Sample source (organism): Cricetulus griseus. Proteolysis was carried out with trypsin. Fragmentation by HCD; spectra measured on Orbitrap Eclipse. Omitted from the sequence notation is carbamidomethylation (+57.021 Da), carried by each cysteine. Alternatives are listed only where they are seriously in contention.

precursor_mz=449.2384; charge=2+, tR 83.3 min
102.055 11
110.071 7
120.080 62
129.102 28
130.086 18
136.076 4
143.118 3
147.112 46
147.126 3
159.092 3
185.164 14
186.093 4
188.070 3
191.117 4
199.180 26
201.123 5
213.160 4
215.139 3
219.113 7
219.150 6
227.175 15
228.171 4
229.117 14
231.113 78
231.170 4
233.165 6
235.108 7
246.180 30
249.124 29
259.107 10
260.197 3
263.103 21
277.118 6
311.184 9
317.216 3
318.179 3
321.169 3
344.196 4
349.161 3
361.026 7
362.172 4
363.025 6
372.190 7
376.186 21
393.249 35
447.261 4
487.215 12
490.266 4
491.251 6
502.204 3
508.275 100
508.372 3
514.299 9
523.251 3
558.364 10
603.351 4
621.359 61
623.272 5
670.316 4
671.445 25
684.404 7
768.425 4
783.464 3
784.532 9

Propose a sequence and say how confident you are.
EFIDFVK [confident]

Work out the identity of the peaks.
a(1) (102.055); Imm-F (120.080); y(1)-H2O (129.102); y(1)-NH3 (130.086); y(1) (147.112); int. ID-CO (201.123); y(2)-H2O (228.171); int. ID (229.117); int. DF-CO (235.108); y(2) (246.180); a(2) (249.124); b(2)-H2O (259.107); int. DF (263.103); b(2) (277.118); y(5)++ (311.184); int. DFV (362.172); b(3)-H2O (372.190); int. FID (376.186); y(3) (393.249); b(4)-H2O (487.215); y(4)-H2O (490.266); y(4)-NH3 (491.251); y(4) (508.275); int. FIDF (523.251); y(5)-H2O (603.351); y(5) (621.359); y(6) (768.425)

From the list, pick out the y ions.
y1, y2, y3, y4, y5 and y6.